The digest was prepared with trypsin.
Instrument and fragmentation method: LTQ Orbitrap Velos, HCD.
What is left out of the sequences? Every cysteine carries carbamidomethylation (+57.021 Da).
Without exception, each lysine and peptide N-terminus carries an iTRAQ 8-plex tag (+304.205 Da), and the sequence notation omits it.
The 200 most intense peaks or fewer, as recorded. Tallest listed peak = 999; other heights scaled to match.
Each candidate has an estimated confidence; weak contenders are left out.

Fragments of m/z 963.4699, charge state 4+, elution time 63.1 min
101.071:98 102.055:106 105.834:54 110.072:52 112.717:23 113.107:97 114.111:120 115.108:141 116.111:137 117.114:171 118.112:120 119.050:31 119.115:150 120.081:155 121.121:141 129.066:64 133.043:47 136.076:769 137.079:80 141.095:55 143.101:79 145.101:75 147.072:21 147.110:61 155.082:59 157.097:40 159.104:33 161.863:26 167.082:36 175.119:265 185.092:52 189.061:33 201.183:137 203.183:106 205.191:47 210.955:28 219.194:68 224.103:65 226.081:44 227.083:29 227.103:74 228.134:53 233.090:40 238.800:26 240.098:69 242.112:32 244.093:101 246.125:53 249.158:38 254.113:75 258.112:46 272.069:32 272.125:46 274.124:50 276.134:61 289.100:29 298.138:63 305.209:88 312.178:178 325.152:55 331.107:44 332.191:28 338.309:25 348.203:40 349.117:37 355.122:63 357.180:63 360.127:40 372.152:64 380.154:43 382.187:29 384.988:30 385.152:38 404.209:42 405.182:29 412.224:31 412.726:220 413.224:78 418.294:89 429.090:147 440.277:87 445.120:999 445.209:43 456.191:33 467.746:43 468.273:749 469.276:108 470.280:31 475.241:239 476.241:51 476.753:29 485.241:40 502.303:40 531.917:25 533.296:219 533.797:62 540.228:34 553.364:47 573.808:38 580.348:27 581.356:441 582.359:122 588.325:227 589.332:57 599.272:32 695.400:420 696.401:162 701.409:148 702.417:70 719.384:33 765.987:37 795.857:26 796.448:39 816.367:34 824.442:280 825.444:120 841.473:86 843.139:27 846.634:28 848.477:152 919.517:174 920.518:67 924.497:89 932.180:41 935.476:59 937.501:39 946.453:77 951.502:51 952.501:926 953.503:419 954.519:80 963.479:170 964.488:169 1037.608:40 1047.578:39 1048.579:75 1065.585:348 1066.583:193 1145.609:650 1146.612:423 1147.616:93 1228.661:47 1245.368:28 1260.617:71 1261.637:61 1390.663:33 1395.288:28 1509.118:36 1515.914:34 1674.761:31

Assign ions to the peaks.
  175.119 y1
  312.178 y2
  475.241 y3
  588.325 y4
  701.409 y5
  848.477 y6
  919.517 y7
  1145.609 y9
  1260.617 y10
  468.273 b1
  581.356 b2
  695.400 b3
  824.442 b4
  952.501 b5
  1065.585 b6
  1228.661 b7
  935.476 b5-NH3
  1047.578 b6-H2O
  440.277 a1
  553.364 a2
  796.448 a4
  924.497 a5
  963.479 prec++++
  155.082 internal GP
  157.097 internal PS-CO
  167.082 internal PS-H2O
  185.092 internal PS
  224.103 internal SGP-H2O
  226.081 internal NE-H2O
  227.103 internal PE
  228.134 internal LN
  240.098 internal EQ-H2O
  242.112 internal SGP
  244.093 internal NE
  246.125 internal CL-CO
  254.113 internal PSS-H2O
  258.112 internal EQ
  272.125 internal PSS
  274.124 internal CL
  276.134 internal FQ
  289.100 internal QC
  298.138 internal PEA
  357.180 internal LNE
  372.152 internal NEQ
  405.182 internal FQE
  445.209 internal PEAF
  485.241 internal LNEQ
  101.071 immonium Q
  102.055 immonium E
  110.072 immonium H
  133.043 immonium C(cam)
  136.076 immonium Y
  305.209 tag ion
  113.107 reporter ion
  114.111 reporter ion
  115.108 reporter ion
  116.111 reporter ion
  117.114 reporter ion
  118.112 reporter ion
  119.115 reporter ion
  121.121 reporter ion
  137.079 immonium Y 13C
  469.276 b1 13C
  470.280 b1 13C2
  476.241 y3 13C
  582.359 b2 13C
  589.332 y4 13C
  696.401 b3 13C
  702.417 y5 13C
  825.444 b4 13C
  920.518 y7 13C
  953.503 b5 13C
  954.519 b5 13C2
  1066.583 b6 13C
  1146.612 y9 13C
  1147.616 y9 13C2
  1261.637 y10 13C

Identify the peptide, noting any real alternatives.
YLNEQLYSGPSSAAQCLFQEDPEAFLLYHR [99%]

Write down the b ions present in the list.
b1, b2, b3, b4, b5, b6 and b7.